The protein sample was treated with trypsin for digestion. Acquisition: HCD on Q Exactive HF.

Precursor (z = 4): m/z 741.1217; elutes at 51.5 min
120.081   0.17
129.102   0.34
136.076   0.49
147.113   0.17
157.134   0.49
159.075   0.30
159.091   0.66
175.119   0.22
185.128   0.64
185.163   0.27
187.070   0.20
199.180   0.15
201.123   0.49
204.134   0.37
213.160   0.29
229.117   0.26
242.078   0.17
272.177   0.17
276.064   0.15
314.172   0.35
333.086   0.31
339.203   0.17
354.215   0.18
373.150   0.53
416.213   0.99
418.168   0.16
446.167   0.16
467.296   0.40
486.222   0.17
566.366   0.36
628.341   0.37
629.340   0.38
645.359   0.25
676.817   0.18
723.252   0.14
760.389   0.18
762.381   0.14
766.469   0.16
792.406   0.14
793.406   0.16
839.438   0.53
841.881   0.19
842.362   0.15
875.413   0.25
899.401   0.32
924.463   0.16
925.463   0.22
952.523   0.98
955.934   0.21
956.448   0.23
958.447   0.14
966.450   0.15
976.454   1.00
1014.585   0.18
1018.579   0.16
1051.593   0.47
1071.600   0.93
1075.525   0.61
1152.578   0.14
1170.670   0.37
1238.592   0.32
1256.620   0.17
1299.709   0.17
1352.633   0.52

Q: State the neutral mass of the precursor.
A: In daltons, 2960.458, from (m/z − 1.00728) × 4.

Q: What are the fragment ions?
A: {"y1 +K": 147.113, "y2 +G": 204.134, "y4 +PN[Deamidated]": 416.213, "y6 +TK": 645.359, "y7 +D": 760.389, "y8 +D": 875.413, "y9 +T": 976.454, "y10 +V": 1075.525, "y11 +Y": 1238.592, "y12 +N": 1352.633, "y12^2": 676.817, "y15^2 +C[Carbamidomethyl]GI": 841.881, "y16^2 +D": 899.401, "y17^2 +I": 955.934, "b2 +GE": 187.070, "b3 +W": 373.150, "b8": 839.438, "b9 +I": 952.523, "b10 +V": 1051.593, "y1-18": 129.102, "y6-18^2": 314.172, "y9-18": 958.447, "a2": 159.075, "AI-28 internal": 157.134, "AI internal": 185.128, "IV-28 internal": 185.163, "VT internal": 201.123, "IV internal": 213.160, "ID internal": 229.117, "DC[Carbamidomethyl] internal": 276.064, "DC[Carbamidomethyl]G internal": 333.086, "PGAI internal": 339.203, "KPGA internal": 354.215, "IDC[Carbamidomethyl]G internal": 446.167, "immonium Y": 136.076, "immonium W": 159.091}

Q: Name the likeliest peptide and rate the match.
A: GEWIKPGAIVIDC[Carbamidomethyl]GINYVTDDTKPN[Deamidated]GK
Confidence in the match: 0.98

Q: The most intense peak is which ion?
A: The peak at m/z 976.454 is assigned to y9, which represents the last 9 residues (TDDTKPNGK), charge 1+.

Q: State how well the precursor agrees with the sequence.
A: By calculation the m/z is 741.1220, which means an error of -0.4 ppm.